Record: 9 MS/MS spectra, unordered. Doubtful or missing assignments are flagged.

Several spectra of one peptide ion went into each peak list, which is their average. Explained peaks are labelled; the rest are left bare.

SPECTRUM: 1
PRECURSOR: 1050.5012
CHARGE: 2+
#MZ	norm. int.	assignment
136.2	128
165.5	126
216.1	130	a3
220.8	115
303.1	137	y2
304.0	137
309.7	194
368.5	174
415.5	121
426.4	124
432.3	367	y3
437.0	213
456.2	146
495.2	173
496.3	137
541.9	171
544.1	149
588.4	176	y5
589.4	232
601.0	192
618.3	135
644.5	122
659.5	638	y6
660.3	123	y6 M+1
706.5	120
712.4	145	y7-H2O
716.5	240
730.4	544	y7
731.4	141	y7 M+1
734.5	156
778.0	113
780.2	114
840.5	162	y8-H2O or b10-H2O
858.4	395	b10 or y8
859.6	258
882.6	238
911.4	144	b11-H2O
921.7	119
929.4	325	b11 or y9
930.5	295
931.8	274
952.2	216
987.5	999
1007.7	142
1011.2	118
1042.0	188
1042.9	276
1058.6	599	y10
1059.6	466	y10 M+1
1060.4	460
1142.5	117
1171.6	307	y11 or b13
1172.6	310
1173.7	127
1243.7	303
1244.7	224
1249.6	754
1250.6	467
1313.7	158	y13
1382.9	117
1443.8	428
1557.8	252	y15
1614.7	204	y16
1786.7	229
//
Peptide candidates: {"AATAGNGN(deam)EAAIEAQAAGVEQR": "55%", "AATAGN(deam)GNEAAIEAQAAGVEQR": "40%"}
The site of the modification is ambiguous.
Protein's organism: Escherichia coli

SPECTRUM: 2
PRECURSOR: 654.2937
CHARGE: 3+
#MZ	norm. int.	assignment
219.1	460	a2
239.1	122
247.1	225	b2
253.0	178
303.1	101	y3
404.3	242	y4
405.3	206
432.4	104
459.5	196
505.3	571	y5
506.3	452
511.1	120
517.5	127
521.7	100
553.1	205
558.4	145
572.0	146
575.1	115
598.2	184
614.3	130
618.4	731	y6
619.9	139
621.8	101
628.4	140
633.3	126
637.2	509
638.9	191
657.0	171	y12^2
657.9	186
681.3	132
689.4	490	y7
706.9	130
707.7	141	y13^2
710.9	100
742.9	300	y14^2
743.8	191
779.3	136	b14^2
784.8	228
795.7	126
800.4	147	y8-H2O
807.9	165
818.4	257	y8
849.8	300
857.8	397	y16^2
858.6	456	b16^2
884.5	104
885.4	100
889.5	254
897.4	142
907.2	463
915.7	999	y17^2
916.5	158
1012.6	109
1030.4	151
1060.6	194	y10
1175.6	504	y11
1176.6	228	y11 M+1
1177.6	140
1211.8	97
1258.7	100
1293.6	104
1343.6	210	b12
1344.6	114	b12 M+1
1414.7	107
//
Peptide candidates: {"MN(deam)TEATHDQNEALTTGAR": "95%"}
Theoretical neutral mass: 1959.8592 Da | Protein's organism: Escherichia coli | Order not shown by the fragments: T3-E4, Q9-N10, A17-R18

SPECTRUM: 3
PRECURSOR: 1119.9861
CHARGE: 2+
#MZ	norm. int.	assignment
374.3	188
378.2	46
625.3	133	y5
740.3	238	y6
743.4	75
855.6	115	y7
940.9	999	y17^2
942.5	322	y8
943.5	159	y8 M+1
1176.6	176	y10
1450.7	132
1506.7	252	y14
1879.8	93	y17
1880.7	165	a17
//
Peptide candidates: {"DMLPEFGGDTAYSDDFFVGR": "90%"}
Theoretical neutral mass: 2237.9575 Da | Protein's organism: Escherichia coli | Order not shown by the fragments: D1-L3, P4-F6, G7-T10, A11-Y12, F16-R20

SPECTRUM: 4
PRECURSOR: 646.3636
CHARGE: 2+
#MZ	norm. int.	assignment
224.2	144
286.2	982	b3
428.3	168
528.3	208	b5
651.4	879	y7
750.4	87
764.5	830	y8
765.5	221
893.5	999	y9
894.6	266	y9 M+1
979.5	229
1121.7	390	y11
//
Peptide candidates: {"GLDIELAAGDL(+6)AK": "90%"}
Theoretical neutral mass: 1290.7127 Da | Protein's organism: Escherichia coli | Order not shown by the fragments: G1-L2, A7-K13

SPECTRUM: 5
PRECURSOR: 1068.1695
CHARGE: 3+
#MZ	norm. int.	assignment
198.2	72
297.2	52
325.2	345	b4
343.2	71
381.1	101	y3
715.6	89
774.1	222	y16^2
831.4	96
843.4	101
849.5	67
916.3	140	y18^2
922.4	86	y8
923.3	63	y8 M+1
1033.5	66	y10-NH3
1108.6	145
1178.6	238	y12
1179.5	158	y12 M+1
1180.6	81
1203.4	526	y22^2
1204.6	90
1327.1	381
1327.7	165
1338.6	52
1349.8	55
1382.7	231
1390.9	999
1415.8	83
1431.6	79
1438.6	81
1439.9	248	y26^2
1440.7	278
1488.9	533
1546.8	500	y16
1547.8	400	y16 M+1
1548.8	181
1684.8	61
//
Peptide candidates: {"AGVPVQDMEMWQFHPTGIAGAGVLVTEGC(mmts)R": "90%"}
Theoretical neutral mass: 3201.4868 Da | Protein's organism: Escherichia coli | Order not shown by the fragments: A1-P4, V5-M8, E9-Q12, F13-H14, P15-I18, A19-G22, V23-E27, G28-R30

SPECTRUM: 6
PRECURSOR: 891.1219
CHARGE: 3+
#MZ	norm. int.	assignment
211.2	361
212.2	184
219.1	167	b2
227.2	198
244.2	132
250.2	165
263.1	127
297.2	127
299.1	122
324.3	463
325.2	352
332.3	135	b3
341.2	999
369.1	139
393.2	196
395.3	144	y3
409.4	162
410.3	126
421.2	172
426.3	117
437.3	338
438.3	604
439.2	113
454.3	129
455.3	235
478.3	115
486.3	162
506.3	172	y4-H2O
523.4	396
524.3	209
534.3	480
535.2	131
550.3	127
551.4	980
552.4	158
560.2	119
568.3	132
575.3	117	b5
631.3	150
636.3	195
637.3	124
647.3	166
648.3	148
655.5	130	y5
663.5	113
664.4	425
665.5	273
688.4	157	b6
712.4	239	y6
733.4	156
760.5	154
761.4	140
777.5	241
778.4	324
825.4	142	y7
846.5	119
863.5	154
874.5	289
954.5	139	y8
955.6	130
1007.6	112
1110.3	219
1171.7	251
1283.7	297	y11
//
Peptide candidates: {"AM(ox)LQDIATLTGGTVISEEIGMEL(+6)EK": "90%"}
Theoretical neutral mass: 2670.3439 Da | Protein's organism: Escherichia coli | Order not shown by the fragments: A1-M2, Q4-D5, A7-V14, I15-E17, M21-E22, L23-K25

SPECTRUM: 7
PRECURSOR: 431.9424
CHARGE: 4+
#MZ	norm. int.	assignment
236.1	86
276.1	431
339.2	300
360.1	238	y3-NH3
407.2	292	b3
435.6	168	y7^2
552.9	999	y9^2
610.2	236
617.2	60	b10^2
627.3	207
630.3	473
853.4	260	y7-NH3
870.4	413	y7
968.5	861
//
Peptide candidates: {"MC(cam)DTIHPQIHDSDR": "90%"}
Theoretical neutral mass: 1723.7406 Da | Protein's organism: Escherichia coli | Order not shown by the fragments: M1-D3, T4-I5, H6-P7, Q8-H10, D11-R14

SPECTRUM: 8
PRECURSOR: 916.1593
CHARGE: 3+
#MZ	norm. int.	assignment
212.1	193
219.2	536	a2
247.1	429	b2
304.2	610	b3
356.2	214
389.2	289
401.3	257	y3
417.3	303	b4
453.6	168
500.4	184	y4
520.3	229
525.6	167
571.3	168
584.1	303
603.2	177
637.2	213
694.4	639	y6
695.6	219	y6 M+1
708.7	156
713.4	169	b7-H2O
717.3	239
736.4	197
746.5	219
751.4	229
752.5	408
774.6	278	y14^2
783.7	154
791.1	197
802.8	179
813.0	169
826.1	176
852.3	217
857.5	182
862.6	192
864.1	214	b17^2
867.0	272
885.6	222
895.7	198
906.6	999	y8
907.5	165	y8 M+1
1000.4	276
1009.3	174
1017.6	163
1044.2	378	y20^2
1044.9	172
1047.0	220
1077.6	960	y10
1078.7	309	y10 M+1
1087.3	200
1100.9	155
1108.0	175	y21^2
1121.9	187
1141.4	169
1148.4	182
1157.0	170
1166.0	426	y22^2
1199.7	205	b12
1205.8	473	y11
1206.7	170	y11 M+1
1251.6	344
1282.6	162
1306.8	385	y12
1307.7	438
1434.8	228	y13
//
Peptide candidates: {"FVGIN(deam)QAGQVALLQTQGNPDGHVILR": "98%"}
Theoretical neutral mass: 2745.4562 Da | Protein's organism: Escherichia coli | Order not shown by the fragments: F1-V2, A7-L12, P19-D20, G21-H22, I24-R26

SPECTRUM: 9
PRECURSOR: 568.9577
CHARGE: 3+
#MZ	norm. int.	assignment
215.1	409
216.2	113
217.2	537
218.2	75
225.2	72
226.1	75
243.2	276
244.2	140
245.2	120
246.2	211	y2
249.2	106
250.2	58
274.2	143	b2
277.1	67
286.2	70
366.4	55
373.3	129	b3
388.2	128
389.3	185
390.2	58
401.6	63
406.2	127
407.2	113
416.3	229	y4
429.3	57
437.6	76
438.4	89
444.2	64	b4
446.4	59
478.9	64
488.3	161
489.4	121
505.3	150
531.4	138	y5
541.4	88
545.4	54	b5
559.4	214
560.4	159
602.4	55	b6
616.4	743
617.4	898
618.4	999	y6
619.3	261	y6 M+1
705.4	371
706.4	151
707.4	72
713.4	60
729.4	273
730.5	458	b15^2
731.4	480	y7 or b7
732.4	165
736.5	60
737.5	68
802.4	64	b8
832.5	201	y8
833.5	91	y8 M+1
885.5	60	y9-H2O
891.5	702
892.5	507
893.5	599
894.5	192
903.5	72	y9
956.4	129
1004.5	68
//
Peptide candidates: {"C(cam)LVATGEAATISDGLAR": "99%"}
Theoretical neutral mass: 1703.8512 Da | Protein's organism: Escherichia coli | Order not shown by the fragments: C1-L2, E7-A8, T10-I11, G14-L15, A16-R17

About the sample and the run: Sample source (organism): Escherichia coli. MS/MS fragmentation: HCD. Fragment m/z values are accurate only to about 0.5.